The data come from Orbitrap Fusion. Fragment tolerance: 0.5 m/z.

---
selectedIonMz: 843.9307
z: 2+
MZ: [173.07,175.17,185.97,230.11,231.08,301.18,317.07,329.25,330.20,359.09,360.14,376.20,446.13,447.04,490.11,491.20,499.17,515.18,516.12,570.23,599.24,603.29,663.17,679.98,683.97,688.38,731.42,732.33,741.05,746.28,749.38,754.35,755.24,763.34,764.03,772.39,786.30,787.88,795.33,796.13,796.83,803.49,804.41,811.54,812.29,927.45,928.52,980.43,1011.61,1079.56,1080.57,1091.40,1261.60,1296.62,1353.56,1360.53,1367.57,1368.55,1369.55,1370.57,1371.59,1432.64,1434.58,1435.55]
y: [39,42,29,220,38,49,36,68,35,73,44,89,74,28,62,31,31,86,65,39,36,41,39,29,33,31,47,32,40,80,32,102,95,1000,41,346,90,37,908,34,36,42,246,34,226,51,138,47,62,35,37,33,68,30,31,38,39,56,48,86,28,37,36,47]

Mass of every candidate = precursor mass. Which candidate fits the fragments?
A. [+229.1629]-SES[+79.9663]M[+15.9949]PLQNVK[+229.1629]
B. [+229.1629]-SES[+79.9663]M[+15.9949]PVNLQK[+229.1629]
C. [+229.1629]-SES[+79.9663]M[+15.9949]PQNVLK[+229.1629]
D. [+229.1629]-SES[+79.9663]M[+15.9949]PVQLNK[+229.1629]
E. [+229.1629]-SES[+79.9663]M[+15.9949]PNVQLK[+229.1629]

D

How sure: 99%
Fragment annotation:
* 376.20 = y1
* 490.11 = y2
* 603.29 = y3
* 731.42 = y4
* 927.45 = y6
* 1370.57 = y9
* 317.07 = b1
* 446.13 = b2
* 359.09 = y1-NH3
* 1353.56 = y9-NH3
* 515.18 = b3-H3PO4
* 795.33 = p-H3PO4^2+
* 447.04 = b2 M+1
* 1371.59 = y9 M+1